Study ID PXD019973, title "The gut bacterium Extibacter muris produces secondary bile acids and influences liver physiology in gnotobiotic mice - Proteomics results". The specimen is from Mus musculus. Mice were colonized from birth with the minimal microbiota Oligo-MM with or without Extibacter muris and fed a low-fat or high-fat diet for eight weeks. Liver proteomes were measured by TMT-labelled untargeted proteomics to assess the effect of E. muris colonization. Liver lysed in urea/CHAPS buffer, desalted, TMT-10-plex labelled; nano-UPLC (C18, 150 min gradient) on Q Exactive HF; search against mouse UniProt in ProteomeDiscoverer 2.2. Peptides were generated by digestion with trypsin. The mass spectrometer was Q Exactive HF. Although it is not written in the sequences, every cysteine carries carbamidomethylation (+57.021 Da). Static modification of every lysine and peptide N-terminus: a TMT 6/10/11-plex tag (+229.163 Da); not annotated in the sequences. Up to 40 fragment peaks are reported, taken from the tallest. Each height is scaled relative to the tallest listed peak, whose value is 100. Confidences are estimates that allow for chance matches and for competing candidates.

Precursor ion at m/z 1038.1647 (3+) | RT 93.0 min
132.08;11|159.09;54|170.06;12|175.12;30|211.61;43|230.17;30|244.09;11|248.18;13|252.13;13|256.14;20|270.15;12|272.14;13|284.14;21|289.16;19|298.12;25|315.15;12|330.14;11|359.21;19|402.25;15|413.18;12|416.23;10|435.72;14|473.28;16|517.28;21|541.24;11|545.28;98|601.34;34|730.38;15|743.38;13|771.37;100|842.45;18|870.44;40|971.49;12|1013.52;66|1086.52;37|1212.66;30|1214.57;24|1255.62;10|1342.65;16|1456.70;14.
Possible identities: {"EGEPEVTDQLEWQSNQPWEQALNR": "firm, 99%"}
Modified residues: only the fixed ones; Elemental formula: C132[13C]4H203N36[15N]O47; Theoretical neutral mass: 3111.4737 Da; Error: -0.4 ppm; Protein: Apolipoprotein E (Apoe, P08226); Location: 19-42; Species: Mus musculus; Cleavage: one end was not made by the enzyme; Stretches of unproven order: P4-E5, L10-E11, W12-Q13, N15-Q16, P17-W18
Marked peaks: W immonium at 159.09; y_1 at 175.12; cleaved tag at 230.17; internal-DQ at 244.09; internal-PW-CO at 256.14; y_2-NH3 at 272.14; internal-PW at 284.14; y_2 at 289.16; internal-WQ at 315.15; internal-QSN at 330.14; b_1 at 359.21; y_3 at 402.25; internal-PWE at 413.18; b_2 at 416.23; y_4 at 473.28; a_3 at 517.28; internal-QPWE at 541.24; b_3 at 545.28; y_5 at 601.34; y_6 at 730.38; a_5 at 743.38; b_5 at 771.37; a_6 at 842.45; b_6 at 870.44; b_7 at 971.49; y_8 at 1013.52; b_8 at 1086.52; b_9 at 1214.57; y_10 at 1255.62; y_11 at 1342.65; b_11 at 1456.70